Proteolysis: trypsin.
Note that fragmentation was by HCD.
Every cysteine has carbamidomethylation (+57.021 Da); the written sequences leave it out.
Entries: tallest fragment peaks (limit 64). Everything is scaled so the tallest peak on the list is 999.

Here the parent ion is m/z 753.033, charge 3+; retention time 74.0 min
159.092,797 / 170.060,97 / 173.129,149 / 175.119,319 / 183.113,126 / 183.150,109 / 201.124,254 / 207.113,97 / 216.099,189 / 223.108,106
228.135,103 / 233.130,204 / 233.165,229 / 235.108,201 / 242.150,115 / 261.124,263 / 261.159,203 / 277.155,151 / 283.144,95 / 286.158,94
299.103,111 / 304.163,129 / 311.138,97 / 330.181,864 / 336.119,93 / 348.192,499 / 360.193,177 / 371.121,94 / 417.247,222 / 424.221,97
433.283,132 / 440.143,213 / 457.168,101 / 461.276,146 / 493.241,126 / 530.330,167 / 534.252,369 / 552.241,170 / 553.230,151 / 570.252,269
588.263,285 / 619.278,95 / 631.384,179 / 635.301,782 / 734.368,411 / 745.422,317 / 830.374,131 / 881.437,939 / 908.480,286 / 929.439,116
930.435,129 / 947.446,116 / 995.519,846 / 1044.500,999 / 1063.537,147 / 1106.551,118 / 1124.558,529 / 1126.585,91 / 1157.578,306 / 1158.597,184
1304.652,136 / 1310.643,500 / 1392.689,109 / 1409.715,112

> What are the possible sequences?
QSDGSIPYVWESYNTILER
Certainty: secure

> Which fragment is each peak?
175.119 y1, 304.163 y2, 417.247 y3, 530.330 y4, 631.384 y5, 745.422 y6, 908.480 y7, 995.519 y8, 1124.558 y9, 1310.643 y10, 1409.715 y11, 216.099 b2, 588.263 b6, 947.446 b9, 1106.551 y9-H2O, 1392.689 y11-NH3, 371.121 b4-NH3, 457.168 b5-H2O, 570.252 b6-H2O, 830.374 b8-H2O, 929.439 b9-H2O, 930.435 b9-NH3, 360.193 internal PYV, 159.092 immonium W
Likely interfering peptide: LSFLYFVTGNTDK/2 at m/z 752.89, with 201.124 b2, 348.192 b3, 461.276 b4, 534.252 y5, 635.301 y6, 734.368 y7, 881.437 y8, 1044.500 y9, 1304.652 y11